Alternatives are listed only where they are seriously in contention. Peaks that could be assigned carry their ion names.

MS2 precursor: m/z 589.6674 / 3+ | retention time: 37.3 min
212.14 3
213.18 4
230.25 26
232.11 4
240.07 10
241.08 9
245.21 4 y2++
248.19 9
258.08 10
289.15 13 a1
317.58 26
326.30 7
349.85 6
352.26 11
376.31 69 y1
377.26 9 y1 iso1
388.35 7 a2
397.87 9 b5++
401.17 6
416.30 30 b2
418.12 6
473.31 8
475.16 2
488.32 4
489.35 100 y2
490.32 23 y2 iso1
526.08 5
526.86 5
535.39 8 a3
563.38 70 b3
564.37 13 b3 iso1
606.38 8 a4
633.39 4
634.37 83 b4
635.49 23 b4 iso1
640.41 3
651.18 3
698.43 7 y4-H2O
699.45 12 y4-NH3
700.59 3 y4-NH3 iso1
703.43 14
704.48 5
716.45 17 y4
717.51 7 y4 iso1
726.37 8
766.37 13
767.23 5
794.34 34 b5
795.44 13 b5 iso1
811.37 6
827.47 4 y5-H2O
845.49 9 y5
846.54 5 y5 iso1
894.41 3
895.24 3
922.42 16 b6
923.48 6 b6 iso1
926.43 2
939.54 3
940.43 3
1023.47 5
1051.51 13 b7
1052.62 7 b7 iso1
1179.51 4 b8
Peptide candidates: {"[TMT6plex]-SVFAC[Carbamidomethyl]QEQVLK[TMT6plex]": "very high, 99%"}
Elemental formula: C73[13C]8H133N17[15N]2O22S
Theoretical neutral mass: 1765.9802 Da
Precursor mass error: +0.1 ppm
Matched intensity: 72%
Cleavages seen: 9 of 10

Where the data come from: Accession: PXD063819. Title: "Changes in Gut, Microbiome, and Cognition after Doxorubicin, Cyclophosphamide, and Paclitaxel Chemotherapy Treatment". The origin of the sample is Mus musculus. Proteolysis: trypsin. The experiment used Orbitrap Eclipse as its mass spectrometer. MS2 resolution: low (0.5 m/z tolerance).